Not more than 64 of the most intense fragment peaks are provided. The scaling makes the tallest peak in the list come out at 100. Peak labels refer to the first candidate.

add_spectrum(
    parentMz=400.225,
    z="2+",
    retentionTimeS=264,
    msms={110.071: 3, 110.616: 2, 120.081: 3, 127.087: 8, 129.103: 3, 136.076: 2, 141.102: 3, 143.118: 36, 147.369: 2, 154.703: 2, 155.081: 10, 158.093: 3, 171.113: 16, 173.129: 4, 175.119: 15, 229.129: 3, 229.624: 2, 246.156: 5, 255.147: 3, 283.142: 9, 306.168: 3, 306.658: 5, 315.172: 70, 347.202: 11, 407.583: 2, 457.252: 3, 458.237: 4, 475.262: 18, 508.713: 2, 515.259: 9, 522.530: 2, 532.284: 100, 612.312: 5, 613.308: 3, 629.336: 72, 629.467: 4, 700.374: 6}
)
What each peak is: y5 (532.284), y6 (629.336), y6^2 (315.172), a2 (143.118), y4 (475.262), b2 (171.113), y1 (175.119), y3 (347.202), internal PG (155.081), internal PGQ (283.142), y5-NH3 (515.259), internal PG-CO (127.087), y7 (700.374), y6-NH3 (612.312), y6-NH3^2 (306.658), y2 (246.156), y4-NH3 (458.237), y1-NH3 (158.093), y6-H2O^2 (306.168), y2-NH3 (229.129), y4-H2O (457.252), y4-NH3^2 (229.624)
Top candidate: VAPGQTAR
How sure: confident, 99%
Other possibilities: none in contention
Calculated mass: 798.4348 Da
Explained intensity: 91%
Backbone bonds with an ion: 7 of 7
From protein: Immunoglobulin lambda variable 3-21 (IGLV3-21, P80748)
Residues: 31-38
Species: Homo sapiens
Peptide ends: one end was not made by the enzyme

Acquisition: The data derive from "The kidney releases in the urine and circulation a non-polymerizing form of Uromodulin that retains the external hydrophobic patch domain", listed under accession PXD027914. Source species: Homo sapiens. Experimental condition: material: urine; method: Orbitrap Exploris 480, FAIMS 3 compensation voltages, 180 min gradient. Proteolysis was carried out with trypsin. Spectra were acquired by HCD fragmentation.